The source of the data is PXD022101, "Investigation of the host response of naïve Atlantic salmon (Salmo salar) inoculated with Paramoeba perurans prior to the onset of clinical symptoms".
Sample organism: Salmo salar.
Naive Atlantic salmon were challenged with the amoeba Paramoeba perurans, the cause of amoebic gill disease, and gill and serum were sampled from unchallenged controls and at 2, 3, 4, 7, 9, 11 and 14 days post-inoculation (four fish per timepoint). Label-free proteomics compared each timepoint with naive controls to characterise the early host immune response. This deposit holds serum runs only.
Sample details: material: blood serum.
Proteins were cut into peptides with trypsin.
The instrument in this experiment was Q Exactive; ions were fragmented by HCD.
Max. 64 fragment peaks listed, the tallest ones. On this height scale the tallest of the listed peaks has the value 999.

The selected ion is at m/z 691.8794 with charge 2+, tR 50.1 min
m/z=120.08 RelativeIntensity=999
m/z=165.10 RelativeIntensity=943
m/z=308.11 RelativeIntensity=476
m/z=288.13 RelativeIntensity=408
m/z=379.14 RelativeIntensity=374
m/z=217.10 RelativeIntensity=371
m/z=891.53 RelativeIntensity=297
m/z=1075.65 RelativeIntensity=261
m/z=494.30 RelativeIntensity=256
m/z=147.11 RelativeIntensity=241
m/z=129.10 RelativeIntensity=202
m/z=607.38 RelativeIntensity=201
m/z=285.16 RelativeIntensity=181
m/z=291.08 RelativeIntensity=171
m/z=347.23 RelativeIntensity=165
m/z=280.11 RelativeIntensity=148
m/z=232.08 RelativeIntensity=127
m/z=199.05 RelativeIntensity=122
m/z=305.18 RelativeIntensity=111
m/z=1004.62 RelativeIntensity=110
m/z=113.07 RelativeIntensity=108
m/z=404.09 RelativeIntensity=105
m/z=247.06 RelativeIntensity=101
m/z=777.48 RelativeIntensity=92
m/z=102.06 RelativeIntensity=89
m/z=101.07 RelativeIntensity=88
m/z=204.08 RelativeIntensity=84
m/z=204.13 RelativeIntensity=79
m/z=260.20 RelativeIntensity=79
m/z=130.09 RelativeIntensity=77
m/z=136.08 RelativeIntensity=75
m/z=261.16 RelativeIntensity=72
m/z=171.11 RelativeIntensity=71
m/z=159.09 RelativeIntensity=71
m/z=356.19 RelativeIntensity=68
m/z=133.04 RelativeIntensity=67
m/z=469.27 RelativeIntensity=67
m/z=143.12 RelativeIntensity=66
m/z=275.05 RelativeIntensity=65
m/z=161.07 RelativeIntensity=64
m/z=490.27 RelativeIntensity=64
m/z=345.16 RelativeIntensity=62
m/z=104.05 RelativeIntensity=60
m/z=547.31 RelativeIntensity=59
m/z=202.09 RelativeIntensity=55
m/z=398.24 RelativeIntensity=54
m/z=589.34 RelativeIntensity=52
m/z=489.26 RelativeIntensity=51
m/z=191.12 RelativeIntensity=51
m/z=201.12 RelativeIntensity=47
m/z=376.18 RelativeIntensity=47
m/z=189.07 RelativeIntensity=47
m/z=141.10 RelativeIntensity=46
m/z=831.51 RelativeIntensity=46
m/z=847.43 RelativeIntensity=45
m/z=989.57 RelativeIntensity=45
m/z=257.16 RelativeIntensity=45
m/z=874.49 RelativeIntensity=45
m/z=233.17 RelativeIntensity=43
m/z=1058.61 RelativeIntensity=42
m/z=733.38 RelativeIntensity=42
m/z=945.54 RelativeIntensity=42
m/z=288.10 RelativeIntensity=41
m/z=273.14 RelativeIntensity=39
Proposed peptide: FC[Carbamidomethyl]AINGIIFSLK
Est. probability: 99%
PTMs: carbamidomethylation on C2
Calculated mass: 1381.7428 Da
Share of listed intensity explained: 54%
Bonds covered: 9 of 11
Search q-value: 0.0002
Protein: ferroxidase (f5, A0A1S3NXF1)
Organism: Salmo salar
Observed mass: 1381.744 Da
Residues the ladder does not order: F1-C2, G6-I7
What each peak is: imm F = 120.08, b2 = 308.11, b3 = 379.14, y8 = 891.53, y10 = 1075.65, y4 = 494.30, y1 = 147.11, y1-H2O = 129.10, y5 = 607.38, int(ING) = 285.16, y3 = 347.23, a2 = 280.11, int(C[Carbamidomethyl]A) = 232.08, y9 = 1004.62, y7 = 777.48, int(C[Carbamidomethyl]A-CO) = 204.08, y2 = 260.20, y1-NH3 = 130.09, int(GI) = 171.11, int(AING) = 356.19, imm C(cam) = 133.04, int(GI-CO) = 143.12, int(C[Carbamidomethyl]AI) = 345.16, int(INGI) = 398.24, int(SL) = 201.12